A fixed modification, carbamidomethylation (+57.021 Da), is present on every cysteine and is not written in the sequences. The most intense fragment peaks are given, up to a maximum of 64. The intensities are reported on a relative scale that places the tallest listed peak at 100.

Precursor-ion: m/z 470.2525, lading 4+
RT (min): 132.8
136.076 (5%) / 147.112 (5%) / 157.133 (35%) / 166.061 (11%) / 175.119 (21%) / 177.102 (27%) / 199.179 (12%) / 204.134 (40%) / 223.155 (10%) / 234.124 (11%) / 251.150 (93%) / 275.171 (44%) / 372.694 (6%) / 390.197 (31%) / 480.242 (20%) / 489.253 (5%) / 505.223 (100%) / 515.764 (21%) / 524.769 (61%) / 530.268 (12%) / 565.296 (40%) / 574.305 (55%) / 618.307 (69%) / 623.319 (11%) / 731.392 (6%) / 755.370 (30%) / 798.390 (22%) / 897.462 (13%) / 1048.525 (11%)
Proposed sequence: LHTWARPDAVLLDDAGK (99%)
Monoisotopic mass: 1876.9795 Da; Mass error: +0.7 ppm; Backbone bonds with an ion: 10 of 16; Species: Pseudomonas putida; Neutral mass: 1876.981 Da; Residues whose order the peaks leave open: L1-H2, T3-D8
Peak annotations: 147.112: y1 | 204.134: y2 | 223.155: a2 | 251.150: b2 | 275.171: y3 | 390.197: y4 | 480.242: b8-H2O^2 | 489.253: b8^2 | 505.223: y5 | 515.764: b9-H2O^2 | 524.769: b9^2 | 565.296: b10-H2O^2 | 574.305: b10^2 | 618.307: y6 | 731.392: y7 | 1048.525: b9

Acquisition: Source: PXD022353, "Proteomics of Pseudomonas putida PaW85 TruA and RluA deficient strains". This one is from Pseudomonas putida KT2440. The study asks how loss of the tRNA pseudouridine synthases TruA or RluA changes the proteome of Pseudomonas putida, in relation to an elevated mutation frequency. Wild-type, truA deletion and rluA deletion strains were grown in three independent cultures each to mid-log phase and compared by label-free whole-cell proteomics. Recorded for this sample: strain: PaW85 (KT2440 isogenic); material: whole cells; genotype: rluA deletion; medium: M9 glucose + casamino acids; time: mid-log phase. Protease: trypsin. The data come from LTQ Orbitrap XL.